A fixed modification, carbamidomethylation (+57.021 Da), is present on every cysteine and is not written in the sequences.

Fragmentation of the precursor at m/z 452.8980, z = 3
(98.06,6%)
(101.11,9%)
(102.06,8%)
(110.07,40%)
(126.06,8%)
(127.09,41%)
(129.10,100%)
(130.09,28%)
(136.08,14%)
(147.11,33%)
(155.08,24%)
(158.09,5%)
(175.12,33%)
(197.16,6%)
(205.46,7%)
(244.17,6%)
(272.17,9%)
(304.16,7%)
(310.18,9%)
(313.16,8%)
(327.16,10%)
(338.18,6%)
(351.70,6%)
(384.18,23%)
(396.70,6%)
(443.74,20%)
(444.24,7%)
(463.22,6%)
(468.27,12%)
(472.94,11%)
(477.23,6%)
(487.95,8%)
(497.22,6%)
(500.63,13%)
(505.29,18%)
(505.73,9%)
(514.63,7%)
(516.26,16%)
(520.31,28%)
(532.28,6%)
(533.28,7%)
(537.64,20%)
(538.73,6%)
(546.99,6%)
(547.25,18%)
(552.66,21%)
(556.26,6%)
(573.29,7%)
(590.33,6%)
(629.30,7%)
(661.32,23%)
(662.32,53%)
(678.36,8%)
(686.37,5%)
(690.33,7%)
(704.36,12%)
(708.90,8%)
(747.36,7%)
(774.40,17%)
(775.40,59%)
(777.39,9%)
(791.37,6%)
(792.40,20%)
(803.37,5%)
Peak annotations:
101.11,Imm-K
110.07,Imm-H
129.10,y1-H2O+
130.09,y1-NH3+
147.11,y1+
327.16,b7++
384.18,b8++
477.23,b9++
497.22,b10-NH3++
505.73,b10++
516.26,b6+
547.25,b11-H2O++
556.26,b11++
590.33,y5+
686.37,y6-H2O+
Top hit: R[+14.0157]GGSGSHNWGTVK - 80%
Neutral mass: 1355.672 Da

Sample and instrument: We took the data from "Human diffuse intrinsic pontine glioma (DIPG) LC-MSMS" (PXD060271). Sampled organism(s): Homo sapiens. The proteins were cleaved with trypsin. Fragmentation by HCD; spectra measured on Q Exactive HF.